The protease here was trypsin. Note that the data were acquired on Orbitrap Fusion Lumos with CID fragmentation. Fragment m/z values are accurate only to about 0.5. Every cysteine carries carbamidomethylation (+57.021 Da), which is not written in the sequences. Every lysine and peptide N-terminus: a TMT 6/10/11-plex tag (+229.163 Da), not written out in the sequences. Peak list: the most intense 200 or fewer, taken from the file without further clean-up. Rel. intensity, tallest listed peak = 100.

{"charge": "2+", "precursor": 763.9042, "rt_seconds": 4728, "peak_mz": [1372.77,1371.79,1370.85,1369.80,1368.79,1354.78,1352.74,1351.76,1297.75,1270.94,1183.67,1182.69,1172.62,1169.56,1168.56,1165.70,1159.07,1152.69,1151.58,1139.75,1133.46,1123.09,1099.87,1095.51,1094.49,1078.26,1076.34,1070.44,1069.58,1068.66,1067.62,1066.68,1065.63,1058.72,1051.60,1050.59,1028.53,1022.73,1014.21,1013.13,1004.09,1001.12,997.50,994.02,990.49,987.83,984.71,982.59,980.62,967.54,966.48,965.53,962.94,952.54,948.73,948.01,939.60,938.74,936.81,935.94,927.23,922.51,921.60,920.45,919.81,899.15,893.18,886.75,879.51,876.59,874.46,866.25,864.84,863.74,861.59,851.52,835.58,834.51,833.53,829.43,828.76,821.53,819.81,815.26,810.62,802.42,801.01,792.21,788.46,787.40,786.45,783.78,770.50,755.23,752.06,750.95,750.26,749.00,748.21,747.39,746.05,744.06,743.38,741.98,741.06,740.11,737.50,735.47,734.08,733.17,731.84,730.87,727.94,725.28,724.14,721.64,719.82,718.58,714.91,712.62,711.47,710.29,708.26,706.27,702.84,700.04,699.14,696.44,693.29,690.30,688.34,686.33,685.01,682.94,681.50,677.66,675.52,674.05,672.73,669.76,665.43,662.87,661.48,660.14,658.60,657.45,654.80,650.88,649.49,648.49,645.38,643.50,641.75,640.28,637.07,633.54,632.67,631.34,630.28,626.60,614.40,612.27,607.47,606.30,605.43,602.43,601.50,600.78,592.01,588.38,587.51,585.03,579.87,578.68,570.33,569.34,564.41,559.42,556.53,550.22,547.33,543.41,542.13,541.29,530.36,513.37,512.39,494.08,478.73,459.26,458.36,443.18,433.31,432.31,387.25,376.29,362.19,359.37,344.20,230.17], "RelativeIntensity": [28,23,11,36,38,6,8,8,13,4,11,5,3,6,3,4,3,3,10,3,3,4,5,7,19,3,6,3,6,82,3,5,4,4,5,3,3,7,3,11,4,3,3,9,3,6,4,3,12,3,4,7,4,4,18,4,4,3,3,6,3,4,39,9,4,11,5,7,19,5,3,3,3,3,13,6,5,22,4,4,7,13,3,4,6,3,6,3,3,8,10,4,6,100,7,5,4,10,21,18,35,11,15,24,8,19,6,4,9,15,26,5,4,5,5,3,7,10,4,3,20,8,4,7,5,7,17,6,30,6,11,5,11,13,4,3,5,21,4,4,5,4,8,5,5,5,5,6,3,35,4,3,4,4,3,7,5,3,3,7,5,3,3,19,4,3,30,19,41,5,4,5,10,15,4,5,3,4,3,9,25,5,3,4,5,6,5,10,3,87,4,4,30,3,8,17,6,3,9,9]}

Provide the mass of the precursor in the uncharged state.
1525.794 Da, from (m/z − 1.00728) × 2.

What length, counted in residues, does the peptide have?
Peptide length = 9 residues.

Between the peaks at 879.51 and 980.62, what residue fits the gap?
The match is threonine (T): gap 101.11, residue mass 101.05.

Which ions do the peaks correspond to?
mz,ion
344.20,b(1)
376.29,y(1)
433.31,y(2)
459.26,b(2)
530.36,y(3)-17
547.33,y(3)
588.38,b(3)-18
606.30,b(3)
607.47,b(3) M+1
648.49,y(4)
649.49,y(4) M+1
693.29,b(4)
755.23,p-18^2
834.51,y(5)
835.58,y(5) M+1
879.51,b(5)
921.60,y(6)
922.51,y(6) M+1
980.62,b(6)
1050.59,y(7)-18
1051.60,y(7)-17
1068.66,y(7)
1069.58,y(7) M+1
1094.49,b(7)
1095.51,b(7) M+1
1151.58,b(8)
1152.69,b(8) M+1
1183.67,y(8)

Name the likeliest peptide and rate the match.
NDFSWTNGK (prob. 0.99)

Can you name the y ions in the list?
y1, y2, y3, y4, y5, y6, y7 and y8.